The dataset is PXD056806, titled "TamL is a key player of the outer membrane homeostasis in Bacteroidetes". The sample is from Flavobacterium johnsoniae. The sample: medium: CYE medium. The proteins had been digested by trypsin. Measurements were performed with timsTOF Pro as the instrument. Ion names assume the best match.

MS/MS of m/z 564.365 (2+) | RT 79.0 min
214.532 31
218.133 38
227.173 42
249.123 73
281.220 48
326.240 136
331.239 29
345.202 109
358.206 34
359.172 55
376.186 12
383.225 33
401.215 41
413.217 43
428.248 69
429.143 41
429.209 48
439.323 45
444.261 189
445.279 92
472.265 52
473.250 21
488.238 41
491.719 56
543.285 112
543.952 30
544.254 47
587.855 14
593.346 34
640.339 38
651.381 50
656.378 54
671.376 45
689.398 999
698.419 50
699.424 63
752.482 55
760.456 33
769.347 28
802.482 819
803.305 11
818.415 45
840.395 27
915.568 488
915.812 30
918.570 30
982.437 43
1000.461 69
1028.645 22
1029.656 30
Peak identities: y3 +LAK (331.24) | y4 +N (445.28) | y6 +PF (689.40) | y6^2 (345.20) | y7 +L (802.48) | y8 +L (915.57) | y9 +L (1028.65) | b3 +VLL (326.24) | b4 +L (439.32) | y4-NH3 (428.25) | int PFN (359.17)
Best hit: VLLLPFNLAK
Estimated probability: 99%
Mods: none | Elemental formula: C56H94N12O12 | Explained intensity: 62% | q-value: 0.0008 | Order not fixed by the main ion series: P5-F6, L8-K10